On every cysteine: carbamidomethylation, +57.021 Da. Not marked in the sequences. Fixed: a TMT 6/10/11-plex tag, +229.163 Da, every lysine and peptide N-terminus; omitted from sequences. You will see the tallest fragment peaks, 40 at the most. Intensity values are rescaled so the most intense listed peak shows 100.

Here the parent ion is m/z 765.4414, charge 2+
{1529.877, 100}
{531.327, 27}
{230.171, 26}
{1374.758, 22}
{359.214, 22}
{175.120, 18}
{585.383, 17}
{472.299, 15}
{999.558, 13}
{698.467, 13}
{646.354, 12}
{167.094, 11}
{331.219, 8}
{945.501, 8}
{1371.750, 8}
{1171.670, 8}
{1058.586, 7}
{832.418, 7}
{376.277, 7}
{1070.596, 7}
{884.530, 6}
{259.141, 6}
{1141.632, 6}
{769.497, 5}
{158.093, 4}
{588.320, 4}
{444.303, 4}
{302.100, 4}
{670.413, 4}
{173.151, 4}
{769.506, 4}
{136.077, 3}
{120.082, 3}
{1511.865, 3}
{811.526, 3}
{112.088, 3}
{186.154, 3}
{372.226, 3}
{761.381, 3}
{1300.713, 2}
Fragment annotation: 112.088: Imm-R-NH3, 158.093: y1-NH3, 175.120: y1, 230.171: intact tag, 259.141: y2-NH3, 302.100: ADD internal, 331.219: a1, 359.214: b1, 372.226: y3-NH3, 444.303: a2, 472.299: b2, 531.327: y5, 585.383: b3, 646.354: y6, 698.467: b4, 761.381: y7, 769.506: b5, 832.418: y8, 884.530: b6, 945.501: y9, 999.558: b7, 1058.586: y10, 1070.596: b8, 1141.632: b9, 1171.670: y11, 1529.877: precursor
Possible identities: {"ELLLADDAALTR": "99%"}
Mods: only the fixed ones | Molecular formula: C64[13C]4H117N16[15N]O22 | Error: +1.2 ppm | Intensity explained: 81% | Cleavages seen: 10 of 11 | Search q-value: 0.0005 | Taxon: Cupriavidus necator | Neutral mass: 1528.868 Da | Residues the ladder does not order: L10-T11

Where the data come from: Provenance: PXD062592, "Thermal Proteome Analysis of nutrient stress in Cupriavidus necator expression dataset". Source organism: Cupriavidus necator H16. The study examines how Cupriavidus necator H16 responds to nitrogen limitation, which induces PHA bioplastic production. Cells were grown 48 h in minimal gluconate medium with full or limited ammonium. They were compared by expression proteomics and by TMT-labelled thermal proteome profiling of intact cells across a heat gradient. Cells lysed in urea or heated over a 30–100 °C gradient then lysed; tryptic digestion, TMT-10plex labelling for thermal profiling; nano-LC C18, 300 min gradient; Q Exactive positive mode, top-12 DDA HCD; MaxQuant search. The sample: strain: H16; material: cells. The protease used was trypsin. Acquisition was done on Q Exactive. Fragment peaks have been charge-reduced to 1+ wherever their charge could be determined.